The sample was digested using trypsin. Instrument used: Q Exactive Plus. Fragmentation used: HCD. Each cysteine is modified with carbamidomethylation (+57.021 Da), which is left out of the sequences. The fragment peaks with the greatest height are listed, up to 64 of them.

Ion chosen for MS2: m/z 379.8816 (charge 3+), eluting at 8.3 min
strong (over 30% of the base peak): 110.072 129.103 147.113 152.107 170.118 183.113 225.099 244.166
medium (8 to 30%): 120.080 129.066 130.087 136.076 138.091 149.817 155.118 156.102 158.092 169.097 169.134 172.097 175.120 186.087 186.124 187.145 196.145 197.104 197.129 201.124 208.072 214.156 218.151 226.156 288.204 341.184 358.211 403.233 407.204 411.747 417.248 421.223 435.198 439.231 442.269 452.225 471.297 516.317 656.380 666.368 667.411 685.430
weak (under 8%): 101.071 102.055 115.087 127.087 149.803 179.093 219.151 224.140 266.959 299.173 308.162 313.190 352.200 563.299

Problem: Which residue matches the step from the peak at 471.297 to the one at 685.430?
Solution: gap=214.133; residue=lysine (K) with hydroxyisobutyrylation; residue mass=214.132

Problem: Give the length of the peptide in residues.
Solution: The peptide is 9 residues long.

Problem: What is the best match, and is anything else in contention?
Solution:
* EVSHK[hydroxyisobutyryl]LNPK (90%)

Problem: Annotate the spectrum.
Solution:
244.17 → y2
129.10 → y1-H2O
147.11 → y1
110.07 → imm H
403.23 → y6-NH3++
226.16 → y2-H2O
130.09 → y1-NH3
439.23 → b7-NH3++
358.21 → y3
435.20 → b4-H2O
201.12 → a2
411.75 → y6++
685.43 → y5
442.27 → K[hydroxyisobutyryl]LN internal
471.30 → y4
341.18 → y3-NH3
102.06 → a1

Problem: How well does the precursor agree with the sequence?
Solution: Using the theoretical m/z of 379.8803, one obtains an error of +3.5 ppm.

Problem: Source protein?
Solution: Mitochondrial outer membrane protein SLC25A46 (Slc25a46, Q9CQS4), residues 189 to 197.